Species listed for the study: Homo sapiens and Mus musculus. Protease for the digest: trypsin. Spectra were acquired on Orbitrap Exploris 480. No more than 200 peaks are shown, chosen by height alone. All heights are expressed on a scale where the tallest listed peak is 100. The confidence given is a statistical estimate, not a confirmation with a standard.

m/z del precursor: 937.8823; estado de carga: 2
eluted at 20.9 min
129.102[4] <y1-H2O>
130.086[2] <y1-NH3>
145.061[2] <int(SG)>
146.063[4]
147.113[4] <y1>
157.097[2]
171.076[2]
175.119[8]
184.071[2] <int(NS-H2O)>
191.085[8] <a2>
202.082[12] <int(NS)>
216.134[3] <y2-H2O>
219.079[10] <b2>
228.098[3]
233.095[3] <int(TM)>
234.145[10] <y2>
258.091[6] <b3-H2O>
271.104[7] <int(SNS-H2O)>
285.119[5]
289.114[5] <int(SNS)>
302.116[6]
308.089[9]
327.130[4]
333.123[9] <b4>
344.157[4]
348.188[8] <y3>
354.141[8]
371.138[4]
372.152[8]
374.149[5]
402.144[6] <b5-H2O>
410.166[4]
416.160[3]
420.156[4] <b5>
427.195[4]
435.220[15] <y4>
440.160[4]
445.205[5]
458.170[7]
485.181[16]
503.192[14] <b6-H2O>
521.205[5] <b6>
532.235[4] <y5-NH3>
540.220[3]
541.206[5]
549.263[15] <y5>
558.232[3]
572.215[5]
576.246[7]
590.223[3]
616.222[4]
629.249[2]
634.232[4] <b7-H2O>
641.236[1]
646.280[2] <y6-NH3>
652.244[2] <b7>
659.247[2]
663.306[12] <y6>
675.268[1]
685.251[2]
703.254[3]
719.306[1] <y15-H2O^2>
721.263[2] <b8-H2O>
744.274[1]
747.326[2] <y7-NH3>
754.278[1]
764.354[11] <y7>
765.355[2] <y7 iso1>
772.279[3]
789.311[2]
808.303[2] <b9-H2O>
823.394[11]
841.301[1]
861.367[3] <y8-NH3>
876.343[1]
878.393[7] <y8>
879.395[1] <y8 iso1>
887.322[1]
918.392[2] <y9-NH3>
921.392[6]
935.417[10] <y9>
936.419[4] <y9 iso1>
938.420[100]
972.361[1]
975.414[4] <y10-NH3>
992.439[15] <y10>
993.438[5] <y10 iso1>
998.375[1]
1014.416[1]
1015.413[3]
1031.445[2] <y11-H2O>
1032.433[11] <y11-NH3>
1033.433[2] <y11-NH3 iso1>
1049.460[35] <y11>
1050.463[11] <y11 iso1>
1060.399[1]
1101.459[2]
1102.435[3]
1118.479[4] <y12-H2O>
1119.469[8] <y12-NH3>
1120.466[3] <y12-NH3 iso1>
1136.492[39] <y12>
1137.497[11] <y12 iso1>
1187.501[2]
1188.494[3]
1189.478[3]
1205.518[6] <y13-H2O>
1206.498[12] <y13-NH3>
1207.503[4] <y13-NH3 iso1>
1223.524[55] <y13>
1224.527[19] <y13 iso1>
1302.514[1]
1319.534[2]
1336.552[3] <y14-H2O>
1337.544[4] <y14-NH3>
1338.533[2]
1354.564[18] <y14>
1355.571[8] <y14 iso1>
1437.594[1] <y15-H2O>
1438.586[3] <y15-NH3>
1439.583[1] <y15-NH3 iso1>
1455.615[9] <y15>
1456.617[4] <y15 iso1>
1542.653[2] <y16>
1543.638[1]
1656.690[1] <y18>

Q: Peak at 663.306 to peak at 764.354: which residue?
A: Taking the difference yields 101.048, in agreement with threonine (T), residue mass 101.048.

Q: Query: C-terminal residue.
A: Lysine, written K.

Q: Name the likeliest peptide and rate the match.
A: MSGGSTMSSGGGNTNNSNSK
Certainty: 0.99